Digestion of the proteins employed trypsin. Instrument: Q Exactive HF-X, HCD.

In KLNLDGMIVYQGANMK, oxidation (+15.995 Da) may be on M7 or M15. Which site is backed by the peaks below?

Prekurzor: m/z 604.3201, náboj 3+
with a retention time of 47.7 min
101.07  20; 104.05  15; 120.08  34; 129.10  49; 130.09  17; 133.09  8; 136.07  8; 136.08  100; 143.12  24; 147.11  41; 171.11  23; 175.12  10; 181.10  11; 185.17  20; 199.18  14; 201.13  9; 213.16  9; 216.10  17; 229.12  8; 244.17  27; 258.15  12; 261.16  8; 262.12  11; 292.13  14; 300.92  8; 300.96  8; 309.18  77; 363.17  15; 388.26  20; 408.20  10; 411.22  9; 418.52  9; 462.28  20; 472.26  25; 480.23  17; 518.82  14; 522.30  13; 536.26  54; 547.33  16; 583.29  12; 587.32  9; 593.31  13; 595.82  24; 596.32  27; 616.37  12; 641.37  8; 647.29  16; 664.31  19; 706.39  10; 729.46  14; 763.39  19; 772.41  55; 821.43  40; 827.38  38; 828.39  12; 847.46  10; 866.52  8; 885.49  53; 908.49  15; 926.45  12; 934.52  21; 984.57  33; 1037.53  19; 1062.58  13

Site assignment: M15 (KLNLDGMIVYQGANM[Oxidation]K). The ions y5 at 536.26, b7 at 772.41 and b8 at 885.49 fit M15 and not M7.

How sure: confident
Matched peaks: 147.11 -> y1 | 408.20 -> y3 | 536.26 -> y5 | 664.31 -> y6 | 827.38 -> y7 | 926.45 -> y8 | 641.37 -> b6 | 772.41 -> b7 | 885.49 -> b8 | 984.57 -> b9 | 129.10 -> y1-H2O | 130.09 -> y1-NH3 | 472.26 -> y5-CH4SO | 647.29 -> y6-NH3 | 101.07 -> imm(Q) | 104.05 -> imm(M) | 136.08 -> imm(Y)